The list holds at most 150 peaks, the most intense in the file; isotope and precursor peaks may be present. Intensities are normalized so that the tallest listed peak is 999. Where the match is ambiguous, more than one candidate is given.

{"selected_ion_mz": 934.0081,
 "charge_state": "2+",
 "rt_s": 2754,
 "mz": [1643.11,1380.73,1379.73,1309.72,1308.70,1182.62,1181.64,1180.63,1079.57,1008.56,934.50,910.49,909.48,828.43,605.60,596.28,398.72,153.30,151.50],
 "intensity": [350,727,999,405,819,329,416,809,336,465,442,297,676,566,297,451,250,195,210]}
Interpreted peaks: 1379.73 y14+, 1308.70 y13+, 1180.63 y12+, 1380.73 y14+ isotope, 909.48 y9+, 1008.56 y10+, 596.28 y6+, 1181.64 y12+ isotope, 1079.57 y11+, 910.49 y9+ isotope
Best match: VGFALAQTAVSLLGGSYGR - 0.90
Mods: none; Theoretical neutral mass: 1865.9999 Da; Precursor error: +0.9 ppm; Cleavages seen: 7 of 18; Precursor neutral mass: 1866.002 Da; Stretches of unproven order: V1-L5, S11-L13, G14-R19

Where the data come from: This one is from Ferrimicrobium acidiphilum DSM 19497. Sample details: strain: DSM 19497; material: cells. The peptides come from proteins digested with trypsin. The mass spectrometer used was Orbitrap Fusion, with HCD as the fragmentation method.